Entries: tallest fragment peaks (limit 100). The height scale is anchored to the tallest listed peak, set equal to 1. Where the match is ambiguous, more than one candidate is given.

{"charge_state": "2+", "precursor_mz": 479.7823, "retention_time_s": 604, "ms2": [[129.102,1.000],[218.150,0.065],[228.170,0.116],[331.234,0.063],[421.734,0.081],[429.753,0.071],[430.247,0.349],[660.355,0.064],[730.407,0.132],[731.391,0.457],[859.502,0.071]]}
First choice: VKAEAQ(deam)IAK
Confidence in the match: probable, 95%
Modifications: deamidation on Q6
Formula: C42H75N11O14
Theoretical neutral mass: 957.5495 Da
Backbone bonds with an ion: 5 of 8
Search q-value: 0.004
From protein: Periplasmic chaperone Spy (spy, P77754)
Position in protein: 99-107
Residues the ladder does not order: E4-Q6, A8-K9
Matched peaks: 129.102 is y1-H2O; 218.150 is y2; 228.170 is b2; 331.234 is y3; 421.734 is y8-NH3^2; 430.247 is y8^2; 660.355 is y6; 731.391 is y7

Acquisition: Sample species: Escherichia coli. Enzymatic digestion was performed using trypsin. Instrument for these spectra: Orbitrap Astral.